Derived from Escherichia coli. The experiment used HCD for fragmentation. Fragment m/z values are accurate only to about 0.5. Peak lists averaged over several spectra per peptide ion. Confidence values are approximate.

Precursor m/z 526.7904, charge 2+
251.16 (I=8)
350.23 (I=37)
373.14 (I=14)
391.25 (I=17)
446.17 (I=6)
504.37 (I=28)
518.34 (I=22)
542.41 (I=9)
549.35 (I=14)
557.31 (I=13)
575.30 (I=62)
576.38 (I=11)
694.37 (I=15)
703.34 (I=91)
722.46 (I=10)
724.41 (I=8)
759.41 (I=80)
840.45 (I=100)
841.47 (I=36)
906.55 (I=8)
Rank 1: VIHQALEDK
Confidence in the match: high
Could also be: none
Explained intensity: 73%; Backbone bonds with an ion: 6 of 8; Protein match: Septum site-determining protein MinC (minC, P18196); Protein positions: 27-35; Residues the ladder does not order: V1-I2, E7-D8
Peak assignments:
840.45: y(7)
703.34: y(6)
575.30: y(5)
350.23: b(3)
841.47: y(7) isotope
504.37: y(4)
391.25: y(3)
373.14: y(3)-H2O
549.35: b(5)
557.31: y(5)-H2O
576.38: y(5) isotope
906.55: b(8)